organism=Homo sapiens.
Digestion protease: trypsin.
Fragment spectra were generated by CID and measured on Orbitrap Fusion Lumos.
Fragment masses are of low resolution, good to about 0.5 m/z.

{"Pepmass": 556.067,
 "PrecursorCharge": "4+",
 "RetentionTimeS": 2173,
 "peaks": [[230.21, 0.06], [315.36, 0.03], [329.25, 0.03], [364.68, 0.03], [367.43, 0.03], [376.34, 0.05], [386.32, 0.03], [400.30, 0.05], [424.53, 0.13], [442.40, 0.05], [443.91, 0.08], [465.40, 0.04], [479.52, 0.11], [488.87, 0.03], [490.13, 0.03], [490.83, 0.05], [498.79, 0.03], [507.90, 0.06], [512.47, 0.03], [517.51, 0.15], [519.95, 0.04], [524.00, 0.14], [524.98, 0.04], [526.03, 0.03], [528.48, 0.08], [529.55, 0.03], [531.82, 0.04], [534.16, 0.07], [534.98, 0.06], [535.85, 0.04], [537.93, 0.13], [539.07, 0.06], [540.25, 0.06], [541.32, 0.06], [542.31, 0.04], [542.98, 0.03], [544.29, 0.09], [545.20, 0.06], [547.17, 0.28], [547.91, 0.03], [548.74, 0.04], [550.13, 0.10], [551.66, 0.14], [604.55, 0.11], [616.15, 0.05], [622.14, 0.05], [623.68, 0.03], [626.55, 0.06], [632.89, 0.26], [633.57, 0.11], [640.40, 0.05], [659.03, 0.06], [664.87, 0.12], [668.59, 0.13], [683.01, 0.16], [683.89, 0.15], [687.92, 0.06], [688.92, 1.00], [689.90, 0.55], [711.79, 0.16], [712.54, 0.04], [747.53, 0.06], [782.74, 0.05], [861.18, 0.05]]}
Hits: {"[TMT6plex]-DRGVAASAGSSGENK[TMT6plex]K[TMT6plex]": "confident"}
PTMs: a TMT 6/10/11-plex tag on the N-terminus, a TMT 6/10/11-plex tag on K15 and a TMT 6/10/11-plex tag on K16
Molecular formula: C84[13C]12H164N25[15N]3O31
Calculated mass: 2220.2431 Da
Precursor neutral mass: 2220.239 Da
Matched peaks: y_1+ 376.34; y_3++ 424.53; b_8++ 479.52; y_5++ 517.51; y_7++ 604.55; y_8++ 632.89; y_9++ 668.59; y_10++ 711.79; y_11++ 747.53